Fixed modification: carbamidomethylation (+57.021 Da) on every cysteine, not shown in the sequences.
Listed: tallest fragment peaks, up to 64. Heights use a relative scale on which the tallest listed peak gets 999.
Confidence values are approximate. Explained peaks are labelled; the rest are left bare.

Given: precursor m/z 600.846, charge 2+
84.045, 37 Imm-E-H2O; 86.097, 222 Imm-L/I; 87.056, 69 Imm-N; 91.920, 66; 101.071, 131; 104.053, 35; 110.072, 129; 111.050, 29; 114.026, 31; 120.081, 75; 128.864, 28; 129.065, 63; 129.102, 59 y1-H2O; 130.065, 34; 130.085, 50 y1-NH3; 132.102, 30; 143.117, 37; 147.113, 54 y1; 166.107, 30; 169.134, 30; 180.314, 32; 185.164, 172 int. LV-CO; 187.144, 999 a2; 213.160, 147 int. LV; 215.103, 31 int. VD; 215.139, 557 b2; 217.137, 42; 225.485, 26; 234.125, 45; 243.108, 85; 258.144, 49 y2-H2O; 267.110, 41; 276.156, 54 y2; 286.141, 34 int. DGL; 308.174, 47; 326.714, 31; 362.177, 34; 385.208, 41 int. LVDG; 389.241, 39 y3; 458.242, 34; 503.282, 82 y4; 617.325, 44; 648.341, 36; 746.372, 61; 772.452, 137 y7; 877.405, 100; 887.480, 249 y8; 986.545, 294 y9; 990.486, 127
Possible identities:
- TLVDGLVNIEK (very strong, 99%)
Modifications: none | Taxon: Homo sapiens | Precursor neutral mass: 1199.677 Da | Stretches of unproven order: T1-L2, G5-V7

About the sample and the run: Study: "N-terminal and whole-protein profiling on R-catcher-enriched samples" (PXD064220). This one is from Homo sapiens. The sample: material: cell line lysate, R-catcher-enriched proteins; treatment: R-catcher pull-down (N-terminal arginylation binder); extract: whole-protein tryptic digest, high-pH RPLC fractionated; fraction: high-pH fraction 05. The protein sample was treated with trypsin for digestion. Instrument: Q Exactive, HCD.